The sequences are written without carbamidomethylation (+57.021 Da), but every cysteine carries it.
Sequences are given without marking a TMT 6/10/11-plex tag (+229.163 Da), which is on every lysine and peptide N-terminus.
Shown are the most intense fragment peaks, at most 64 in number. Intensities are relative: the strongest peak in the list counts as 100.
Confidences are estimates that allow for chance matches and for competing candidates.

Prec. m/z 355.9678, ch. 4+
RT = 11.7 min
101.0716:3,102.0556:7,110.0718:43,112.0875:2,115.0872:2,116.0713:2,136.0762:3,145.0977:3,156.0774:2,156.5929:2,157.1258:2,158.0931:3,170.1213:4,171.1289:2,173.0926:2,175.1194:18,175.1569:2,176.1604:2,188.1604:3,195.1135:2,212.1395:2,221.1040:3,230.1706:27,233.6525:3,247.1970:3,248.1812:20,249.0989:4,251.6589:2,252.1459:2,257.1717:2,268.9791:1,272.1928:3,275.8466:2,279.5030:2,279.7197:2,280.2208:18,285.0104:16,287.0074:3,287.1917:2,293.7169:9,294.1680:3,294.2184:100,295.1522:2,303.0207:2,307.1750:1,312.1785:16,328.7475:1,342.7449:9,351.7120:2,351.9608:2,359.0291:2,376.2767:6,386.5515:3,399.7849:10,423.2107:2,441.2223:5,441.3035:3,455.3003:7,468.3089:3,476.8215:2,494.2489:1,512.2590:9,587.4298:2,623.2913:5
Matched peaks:
175.1194  y1+
312.1785  y2+
156.5929  y2++
441.2223  y3+
512.2590  y4+
587.4298  b1+
294.2184  b1++
342.7449  b2++
455.3003  b4++
158.0931  y1-NH3+
294.1680  y2-H2O+
295.1522  y2-NH3+
423.2107  y3-H2O+
494.2489  y4-H2O+
623.2913  y5-NH3+
351.7120  p-NH3++++
195.1135  internal-PP
101.0716  imm. Q
102.0556  imm. E
110.0718  imm. H
112.0875  imm. R-NH3
230.1706  tag ion
351.9608  p-NH3++++ isotope
Match: KPPQAEHR
Confidence: 0.99
Formula: C57[13C]8H107N17[15N]2O16; Explained intensity: 63%; Bonds covered: 6 of 7; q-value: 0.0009; Protein match: Exocyst complex component 1 (EXOC1, I3J486); Location: 556-563; Species: Oreochromis niloticus; Order not shown by the fragments: P3-Q4

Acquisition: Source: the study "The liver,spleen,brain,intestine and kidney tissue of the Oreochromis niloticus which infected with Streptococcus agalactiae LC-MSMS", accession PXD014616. The biological source of the sample is Oreochromis niloticus niloticus. Sample conditions: fraction: 5. Proteolysis: trypsin. For these measurements the instrument was Q Exactive and fragmentation was done by HCD.